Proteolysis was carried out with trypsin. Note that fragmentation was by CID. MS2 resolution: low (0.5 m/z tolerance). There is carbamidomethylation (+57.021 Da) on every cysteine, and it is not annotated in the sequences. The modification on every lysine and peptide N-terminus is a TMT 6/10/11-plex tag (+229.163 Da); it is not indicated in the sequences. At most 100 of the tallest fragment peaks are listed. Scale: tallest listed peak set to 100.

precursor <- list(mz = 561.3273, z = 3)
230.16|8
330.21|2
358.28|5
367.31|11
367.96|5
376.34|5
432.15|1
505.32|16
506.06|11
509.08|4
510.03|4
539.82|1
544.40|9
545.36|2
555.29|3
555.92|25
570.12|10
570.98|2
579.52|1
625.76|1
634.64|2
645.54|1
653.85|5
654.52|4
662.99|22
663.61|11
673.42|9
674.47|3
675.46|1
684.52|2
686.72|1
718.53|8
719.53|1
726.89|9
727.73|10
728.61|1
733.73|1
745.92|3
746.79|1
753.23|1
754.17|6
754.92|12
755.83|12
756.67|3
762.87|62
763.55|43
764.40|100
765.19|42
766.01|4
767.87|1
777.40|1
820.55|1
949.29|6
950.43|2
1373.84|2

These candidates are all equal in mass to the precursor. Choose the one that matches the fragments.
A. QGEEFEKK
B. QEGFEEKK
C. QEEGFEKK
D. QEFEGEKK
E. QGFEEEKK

A: QGEEFEKK. Matched b and y ions: 14 for A, 11 for B, 11 for C, 11 for D and 10 for E.

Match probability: 0.99
Labelled peaks: y1 376.34; y2(2+) 367.31; y4(2+) 505.32; y5(2+) 570.12; y6(2+) 634.64; y7(2+) 662.99; b3 544.40; b4 673.42; b5 820.55; b3+i 545.36; b4+i 674.47